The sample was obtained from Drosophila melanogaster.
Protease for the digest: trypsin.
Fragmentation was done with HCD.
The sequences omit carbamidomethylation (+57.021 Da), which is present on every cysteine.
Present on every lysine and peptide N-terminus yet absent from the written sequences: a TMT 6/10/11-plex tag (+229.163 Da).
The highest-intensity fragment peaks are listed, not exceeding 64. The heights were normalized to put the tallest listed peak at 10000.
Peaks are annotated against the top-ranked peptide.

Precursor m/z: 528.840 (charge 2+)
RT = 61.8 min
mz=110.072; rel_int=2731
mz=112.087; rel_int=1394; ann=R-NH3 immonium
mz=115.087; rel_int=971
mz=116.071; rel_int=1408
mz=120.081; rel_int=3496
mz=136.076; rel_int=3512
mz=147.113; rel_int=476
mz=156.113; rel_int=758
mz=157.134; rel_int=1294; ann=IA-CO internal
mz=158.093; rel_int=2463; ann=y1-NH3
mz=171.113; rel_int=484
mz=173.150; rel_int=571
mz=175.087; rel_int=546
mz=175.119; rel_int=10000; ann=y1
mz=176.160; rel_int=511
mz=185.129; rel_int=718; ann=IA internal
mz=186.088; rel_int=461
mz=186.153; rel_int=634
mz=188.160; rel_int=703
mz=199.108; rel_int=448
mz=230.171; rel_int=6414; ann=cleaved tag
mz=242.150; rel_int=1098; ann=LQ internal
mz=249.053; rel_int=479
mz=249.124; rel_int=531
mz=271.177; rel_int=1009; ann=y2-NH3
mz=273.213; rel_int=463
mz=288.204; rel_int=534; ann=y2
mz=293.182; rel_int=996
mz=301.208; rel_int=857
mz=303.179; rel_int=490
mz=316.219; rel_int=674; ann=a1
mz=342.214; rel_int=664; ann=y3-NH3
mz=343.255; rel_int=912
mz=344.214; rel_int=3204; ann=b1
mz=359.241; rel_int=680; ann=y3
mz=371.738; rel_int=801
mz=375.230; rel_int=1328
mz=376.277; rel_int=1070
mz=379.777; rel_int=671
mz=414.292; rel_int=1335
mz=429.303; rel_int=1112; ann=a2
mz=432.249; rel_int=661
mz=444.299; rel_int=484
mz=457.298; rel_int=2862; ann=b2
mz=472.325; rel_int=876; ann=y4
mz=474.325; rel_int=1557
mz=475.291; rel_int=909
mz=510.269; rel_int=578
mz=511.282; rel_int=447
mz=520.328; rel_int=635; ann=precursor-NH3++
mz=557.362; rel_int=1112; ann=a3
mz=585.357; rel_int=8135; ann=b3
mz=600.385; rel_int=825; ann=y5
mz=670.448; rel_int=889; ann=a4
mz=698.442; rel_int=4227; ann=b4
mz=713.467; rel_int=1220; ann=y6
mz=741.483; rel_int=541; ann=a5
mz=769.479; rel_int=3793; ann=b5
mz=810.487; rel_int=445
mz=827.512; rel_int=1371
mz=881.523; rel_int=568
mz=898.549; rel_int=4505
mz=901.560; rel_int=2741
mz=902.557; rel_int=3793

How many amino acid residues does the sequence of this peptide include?
Residue count: 7.

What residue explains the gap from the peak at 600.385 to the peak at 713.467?
The gap is 113.082, which matches leucine or isoleucine (L/I), residue mass 113.084.

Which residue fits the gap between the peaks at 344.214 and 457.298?
Taking the difference yields 113.084, in agreement with leucine or isoleucine (L/I), residue mass 113.084.

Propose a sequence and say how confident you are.
NLQIALR, probability 0.99

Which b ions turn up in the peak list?
b1, b2, b3, b4 and b5.

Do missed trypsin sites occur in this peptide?
No missed cleavages.